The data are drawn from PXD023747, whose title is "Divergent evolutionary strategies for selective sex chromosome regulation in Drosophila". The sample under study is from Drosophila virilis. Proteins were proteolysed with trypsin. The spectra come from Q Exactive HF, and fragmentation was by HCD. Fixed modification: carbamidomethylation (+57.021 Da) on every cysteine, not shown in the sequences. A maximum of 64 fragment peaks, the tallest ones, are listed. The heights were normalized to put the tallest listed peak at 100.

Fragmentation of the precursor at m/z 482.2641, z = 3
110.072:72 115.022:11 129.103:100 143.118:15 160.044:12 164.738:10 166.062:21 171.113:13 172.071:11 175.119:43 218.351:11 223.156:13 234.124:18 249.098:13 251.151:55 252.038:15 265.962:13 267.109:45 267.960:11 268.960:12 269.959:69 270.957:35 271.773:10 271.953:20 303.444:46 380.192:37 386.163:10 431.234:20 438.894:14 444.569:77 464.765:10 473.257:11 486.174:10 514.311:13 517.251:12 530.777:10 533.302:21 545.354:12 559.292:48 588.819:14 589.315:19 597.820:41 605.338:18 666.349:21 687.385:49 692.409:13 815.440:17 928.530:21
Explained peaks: y1 +R 175.119, y3 +QQ 431.234, y4 +Q 559.292, y5 +K 687.385, y6 +Q 815.440, y7 +L 928.530, y7++ 464.765, y8++ +H 533.302, y9++ +E 597.820, y10++ +H 666.349, y10+++ 444.569, b2 +LH 251.151, b3 +E 380.192, b4 +H 517.251, y9-H2O++ 588.819, a2 223.156, internal HE-H2O 249.098, internal HE 267.109, immonium H 110.072
What it could be:
1. LHEHLQKQQQR (confidence 0.99)
Calculated mass: 1443.7695 Da; Intensity explained: 52%; Bond coverage: 9 of 10; Source protein: Male-specific lethal 1 (Dvir\msl-1, B4LSK2); Location: 659-669; Organism: Drosophila virilis; Measured neutral mass: 1443.770 Da